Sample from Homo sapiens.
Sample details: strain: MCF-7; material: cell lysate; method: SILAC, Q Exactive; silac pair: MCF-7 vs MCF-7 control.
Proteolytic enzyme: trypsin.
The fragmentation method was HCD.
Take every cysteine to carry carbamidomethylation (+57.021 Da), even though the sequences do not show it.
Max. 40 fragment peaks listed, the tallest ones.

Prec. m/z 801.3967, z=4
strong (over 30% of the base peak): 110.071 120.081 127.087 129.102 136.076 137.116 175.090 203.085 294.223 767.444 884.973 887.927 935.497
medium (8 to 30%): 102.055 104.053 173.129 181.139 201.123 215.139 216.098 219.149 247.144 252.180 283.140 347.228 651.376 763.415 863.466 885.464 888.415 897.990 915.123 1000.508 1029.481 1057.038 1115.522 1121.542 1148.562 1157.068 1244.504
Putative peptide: AMLSGPGQFAENETNEVNFREIPSHVLSK selected as M+1 (probable, 85%); else AMLSGPGQ(deam)FAENETNEVNFREIPSHVLSK (unlikely, 5%)
Formula: C139H217N39O46S
Calculated monoisotopic mass: 3200.5561 Da
Source protein: Elongin-C (ELOC, Q15369)
Organism: Homo sapiens
Measured neutral mass: 3201.558 Da (M+1 peak)
Peak identities (best match): 102.06 immonium E | 104.05 immonium M | 110.07 immonium H | 120.08 immonium F | 129.10 y1-H2O+ | 173.13 int LS-CO | 175.09 a2+ | 201.12 int LS | 203.09 b2+ | 215.14 y4-NH3++ | 216.10 int TN | 283.14 int PGQ | 347.23 y3+ | 763.42 y13++ | 767.44 y7+ | 884.97 y15++ | 935.50 y16++ | 1000.51 y27+++ | 1057.04 y18++ | 1121.54 y19++ | 1148.56 y20-NH3++ | 1157.07 y20++